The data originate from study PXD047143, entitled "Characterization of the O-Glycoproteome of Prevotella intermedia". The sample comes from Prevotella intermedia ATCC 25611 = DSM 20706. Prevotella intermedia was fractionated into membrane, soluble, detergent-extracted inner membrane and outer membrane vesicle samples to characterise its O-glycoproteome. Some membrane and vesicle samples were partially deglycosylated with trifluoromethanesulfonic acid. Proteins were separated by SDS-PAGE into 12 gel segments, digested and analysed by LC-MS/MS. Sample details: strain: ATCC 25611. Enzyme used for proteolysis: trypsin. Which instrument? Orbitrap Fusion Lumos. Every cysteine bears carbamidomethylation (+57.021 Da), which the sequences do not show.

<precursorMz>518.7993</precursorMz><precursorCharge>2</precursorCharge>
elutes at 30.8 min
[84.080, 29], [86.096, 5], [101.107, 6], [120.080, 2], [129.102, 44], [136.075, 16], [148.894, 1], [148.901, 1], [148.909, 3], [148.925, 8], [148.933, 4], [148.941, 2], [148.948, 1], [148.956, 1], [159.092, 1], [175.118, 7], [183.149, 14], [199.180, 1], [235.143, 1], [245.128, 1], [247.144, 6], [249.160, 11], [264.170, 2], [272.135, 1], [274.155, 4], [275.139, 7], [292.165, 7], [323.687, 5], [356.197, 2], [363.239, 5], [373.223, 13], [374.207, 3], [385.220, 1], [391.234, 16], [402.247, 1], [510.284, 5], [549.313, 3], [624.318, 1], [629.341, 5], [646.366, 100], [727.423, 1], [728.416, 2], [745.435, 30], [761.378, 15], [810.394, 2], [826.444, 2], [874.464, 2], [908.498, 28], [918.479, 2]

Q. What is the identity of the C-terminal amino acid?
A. Residue: arginine (R).

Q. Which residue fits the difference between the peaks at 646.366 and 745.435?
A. Measured gap 99.069 versus residue mass 99.068: a match to valine (V).

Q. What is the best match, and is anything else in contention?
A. KYVPFLNR
Match probability: 0.99

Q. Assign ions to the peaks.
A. y1 at 175.118, y3 at 402.247, y4 at 549.313, y5 at 646.366, y5++ at 323.687, y6 at 745.435, y6++ at 373.223, y7 at 908.498, b2 at 292.165, b3 at 391.234, y2-NH3 at 272.135, y3-NH3 at 385.220, y5-NH3 at 629.341, b2-H2O at 274.155, b2-NH3 at 275.139, b3-NH3 at 374.207, a1 at 101.107, a2 at 264.170, a3 at 363.239, parent-NH3++ at 510.284, int. PF at 245.128, immonium K-NH3 at 84.080, immonium L/I at 86.096, immonium F at 120.080, immonium Y at 136.075

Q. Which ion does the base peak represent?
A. m/z 646.366 corresponds to y5, i.e. the last 5 residues (PFLNR), charge 1+.

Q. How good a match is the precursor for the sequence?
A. The computed m/z is 518.8006; the error is therefore -2.4 ppm.

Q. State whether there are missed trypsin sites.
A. n = 1; after K1.

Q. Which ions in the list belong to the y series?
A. y1, y3, y4, y5, y6 and y7.